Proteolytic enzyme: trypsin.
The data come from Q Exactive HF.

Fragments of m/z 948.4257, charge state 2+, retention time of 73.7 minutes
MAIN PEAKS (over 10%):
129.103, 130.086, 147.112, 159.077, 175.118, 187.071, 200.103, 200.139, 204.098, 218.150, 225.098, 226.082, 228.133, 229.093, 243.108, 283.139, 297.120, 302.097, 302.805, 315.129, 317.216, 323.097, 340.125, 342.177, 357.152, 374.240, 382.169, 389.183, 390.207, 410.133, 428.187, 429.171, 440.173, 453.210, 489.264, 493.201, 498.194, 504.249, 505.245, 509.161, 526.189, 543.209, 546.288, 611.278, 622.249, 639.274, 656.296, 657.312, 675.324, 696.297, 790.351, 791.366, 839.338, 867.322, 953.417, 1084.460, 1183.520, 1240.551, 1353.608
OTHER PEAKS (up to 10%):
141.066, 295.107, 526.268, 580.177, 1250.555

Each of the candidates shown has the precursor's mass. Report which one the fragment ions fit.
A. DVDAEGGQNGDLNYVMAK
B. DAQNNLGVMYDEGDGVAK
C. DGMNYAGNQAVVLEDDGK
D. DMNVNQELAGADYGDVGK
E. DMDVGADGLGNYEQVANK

(B)
b and y ion matches: 2 for A, 18 for B, 1 for C, 1 for D and 1 for E.

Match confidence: 99%
Peak assignments: 129.103 y1-H2O | 130.086 y1-NH3 | 147.112 y1 | 159.077 a2 | 187.071 b2 | 200.103 AQ internal | 200.139 y2-H2O | 218.150 y2 | 228.133 NL internal | 229.093 NN internal | 243.108 QN internal | 297.120 b3-H2O | 302.097 DEG internal | 315.129 b3 | 317.216 y3 | 342.177 NNL internal | 357.152 QNN internal | 374.240 y4 | 410.133 MYD internal | 428.187 AQNN internal | 429.171 b4 | 489.264 y5 | 526.189 b5-NH3 | 543.209 b5 | 546.288 y6 | 639.274 b6-NH3 | 656.296 b6 | 657.312 y7-H2O | 675.324 y7 | 696.297 b7-NH3 | 790.351 y8 | 791.366 y15 2+ | 953.417 y9 | 1084.460 y10 | 1183.520 y11 | 1240.551 y12